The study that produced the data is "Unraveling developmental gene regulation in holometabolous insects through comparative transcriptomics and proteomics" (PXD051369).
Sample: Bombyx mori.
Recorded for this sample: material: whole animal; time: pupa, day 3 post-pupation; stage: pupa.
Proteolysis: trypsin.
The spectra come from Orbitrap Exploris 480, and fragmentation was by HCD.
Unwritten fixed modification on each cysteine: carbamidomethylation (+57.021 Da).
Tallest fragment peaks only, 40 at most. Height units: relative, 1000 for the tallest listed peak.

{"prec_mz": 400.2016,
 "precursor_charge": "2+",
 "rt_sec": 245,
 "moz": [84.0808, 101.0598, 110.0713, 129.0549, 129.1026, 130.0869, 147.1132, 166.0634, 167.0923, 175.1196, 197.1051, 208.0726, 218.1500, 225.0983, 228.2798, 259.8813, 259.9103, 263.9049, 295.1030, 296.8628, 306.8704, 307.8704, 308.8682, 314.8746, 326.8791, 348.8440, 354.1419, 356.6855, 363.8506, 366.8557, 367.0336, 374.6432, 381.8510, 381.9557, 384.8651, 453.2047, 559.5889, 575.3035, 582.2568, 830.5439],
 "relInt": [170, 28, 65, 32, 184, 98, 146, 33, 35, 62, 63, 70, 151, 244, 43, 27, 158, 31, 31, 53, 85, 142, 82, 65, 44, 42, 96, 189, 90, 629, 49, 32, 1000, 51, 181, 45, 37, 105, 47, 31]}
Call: SHEVEAK
Match confidence: high
Formula: C33H54N10O13 | Error: +1.8 ppm | Matched intensity: 34%
Matched peaks: y1 at 147.1132, y2 at 218.1500, y5 at 575.3035, y6++ at 356.6855, b2 at 225.0983, b3 at 354.1419, b4 at 453.2047, b5 at 582.2568, y1-H2O at 129.1026, y1-NH3 at 130.0869, a2 at 197.1051, imm. K-NH3 at 84.0808, imm. H at 110.0713